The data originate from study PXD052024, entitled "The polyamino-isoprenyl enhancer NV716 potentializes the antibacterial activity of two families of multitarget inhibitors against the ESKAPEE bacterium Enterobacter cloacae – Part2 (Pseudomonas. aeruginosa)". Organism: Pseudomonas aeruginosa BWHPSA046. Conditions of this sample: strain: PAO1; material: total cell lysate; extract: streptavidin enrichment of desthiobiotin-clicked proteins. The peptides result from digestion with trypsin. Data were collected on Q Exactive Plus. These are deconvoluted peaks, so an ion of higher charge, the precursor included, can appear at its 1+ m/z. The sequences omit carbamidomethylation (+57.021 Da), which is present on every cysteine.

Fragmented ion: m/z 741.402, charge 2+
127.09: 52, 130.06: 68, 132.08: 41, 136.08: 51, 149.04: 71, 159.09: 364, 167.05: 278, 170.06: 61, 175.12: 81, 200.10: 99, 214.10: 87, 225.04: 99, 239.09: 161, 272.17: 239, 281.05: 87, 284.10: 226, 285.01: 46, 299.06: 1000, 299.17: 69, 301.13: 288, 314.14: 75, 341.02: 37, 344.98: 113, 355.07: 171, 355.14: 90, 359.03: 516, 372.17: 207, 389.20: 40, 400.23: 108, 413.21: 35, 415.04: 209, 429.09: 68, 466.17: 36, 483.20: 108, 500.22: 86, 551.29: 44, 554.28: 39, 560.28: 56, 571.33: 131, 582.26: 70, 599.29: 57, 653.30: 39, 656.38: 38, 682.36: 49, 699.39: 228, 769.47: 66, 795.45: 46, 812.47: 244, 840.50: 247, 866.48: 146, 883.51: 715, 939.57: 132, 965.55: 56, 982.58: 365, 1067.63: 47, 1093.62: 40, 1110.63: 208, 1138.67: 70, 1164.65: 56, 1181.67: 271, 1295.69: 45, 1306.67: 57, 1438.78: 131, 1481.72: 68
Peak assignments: 175.12: y1 +R; 272.17: y2 +P; 400.23: y3 +Q; 571.33: y4 +K(carb); 699.39: y5 +Q; 812.47: y6 +L; 883.51: y7 +A; 982.58: y8 +V; 1110.63: y9 +Q; 1181.67: y10 +A; 301.13: b2 +WN; 372.17: b3 +A; 500.22: b4 +Q; 599.29: b5 +V; 682.36: y5-NH3; 795.45: y6-NH3; 866.48: y7-NH3; 965.55: y8-NH3; 1164.65: y10-NH3; 284.10: b2-NH3; 355.14: b3-NH3; 483.20: b4-NH3; 582.26: b5-NH3; 653.30: b6-NH3; 200.10: internal AQ; 299.17: internal AQV; 314.14: internal NAQ; 413.21: internal NAQV; 159.09: imm(W)
Match: WNAQVALQK(carb)QPR (0.90)
PTMs: carbamylation on K9 | Protein match: Small ribosomal subunit protein uS14 (rpsN, Q9HWE8) | Position in protein: 42-53 | Taxon: Pseudomonas aeruginosa | Precursor neutral mass: 1480.789 Da